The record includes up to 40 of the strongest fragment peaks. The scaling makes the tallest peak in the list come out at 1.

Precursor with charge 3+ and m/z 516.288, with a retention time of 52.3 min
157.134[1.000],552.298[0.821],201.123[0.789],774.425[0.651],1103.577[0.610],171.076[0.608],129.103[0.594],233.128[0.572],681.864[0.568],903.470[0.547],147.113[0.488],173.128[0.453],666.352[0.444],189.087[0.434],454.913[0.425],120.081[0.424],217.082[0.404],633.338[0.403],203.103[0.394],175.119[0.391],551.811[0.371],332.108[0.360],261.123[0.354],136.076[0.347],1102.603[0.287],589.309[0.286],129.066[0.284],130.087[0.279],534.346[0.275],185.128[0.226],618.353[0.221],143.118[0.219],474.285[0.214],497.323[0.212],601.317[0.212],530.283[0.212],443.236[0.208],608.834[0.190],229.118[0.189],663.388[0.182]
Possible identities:
1. AIPYLEESRDIIK (90%)
Calculated mass: 1545.8403 Da; Bond coverage: 5 of 12; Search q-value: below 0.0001
Peaks accounted for: a2+ (157.134) | y1-H2O+ (129.103) | y11++ (681.864) | y1+ (147.113) | y11+++ (454.913) | y10++ (633.338) | y9++ (551.811) | immonium Y (136.076) | y9+ (1102.603) | y1-NH3+ (130.087) | b2+ (185.128) | b9++ (530.283)
Likely interfering peptide: TDDISLEGKDIWR [z=3] - y1+ (175.119) | b2+ (217.082) | b3+ (332.108) | y3+ (474.285) | y4+ (589.309) | y6+ (774.425) | y7+ (903.470) | y9+ (1103.577)

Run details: The sample analysed here came from Maribacter sp. MAR_2009_72. Sample conditions: strain: MAR_2009_72 (DSM 29384); material: cells; medium: HaHa_100V with 0.3 g/L casamino acids; treatment: galactose; dose: 2 g/L; time: harvest at OD600 0.25. The peptides result from digestion with trypsin. Instrument: Q Exactive HF, HCD.